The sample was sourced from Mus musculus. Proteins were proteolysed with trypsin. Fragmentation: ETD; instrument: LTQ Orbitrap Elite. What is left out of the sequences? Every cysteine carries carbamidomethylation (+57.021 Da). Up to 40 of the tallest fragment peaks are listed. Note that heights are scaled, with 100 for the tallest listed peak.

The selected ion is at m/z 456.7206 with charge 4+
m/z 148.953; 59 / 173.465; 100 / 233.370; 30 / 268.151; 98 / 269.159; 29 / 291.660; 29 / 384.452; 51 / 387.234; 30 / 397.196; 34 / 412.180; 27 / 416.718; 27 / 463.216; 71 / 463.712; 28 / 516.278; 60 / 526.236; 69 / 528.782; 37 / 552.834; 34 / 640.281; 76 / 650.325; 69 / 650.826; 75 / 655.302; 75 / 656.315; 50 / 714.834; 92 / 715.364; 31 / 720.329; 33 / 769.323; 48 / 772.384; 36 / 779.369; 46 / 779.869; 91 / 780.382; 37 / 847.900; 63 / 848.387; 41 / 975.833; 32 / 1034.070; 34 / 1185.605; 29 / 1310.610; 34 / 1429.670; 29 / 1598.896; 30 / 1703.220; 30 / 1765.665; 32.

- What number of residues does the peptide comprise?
  Number of residues: 14.

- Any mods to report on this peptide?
  No, none.

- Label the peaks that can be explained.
  268.151 (z2), 397.196 (z3), 526.236 (z4), 640.281 (z5), 769.323 (z6), 463.216 (z7²⁺), 655.302 (z10²⁺), 387.234 (c3), 516.278 (c4), 772.384 (c6), 528.782 (c8²⁺), 1185.605 (c9), 650.325 (c10²⁺), 714.834 (c11²⁺), 779.369 (c12²⁺), 847.900 (c13²⁺), 269.159 (z2+H), 1310.610 (z10+H), 650.826 (c10²⁺ 13C)

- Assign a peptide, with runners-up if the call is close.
  1. QQLEQQQRENEEHK [99%]

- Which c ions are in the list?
  c3, c4, c6, c8, c9, c10, c11, c12 and c13.

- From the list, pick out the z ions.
  z2, z3, z4, z5, z6, z7 and z10.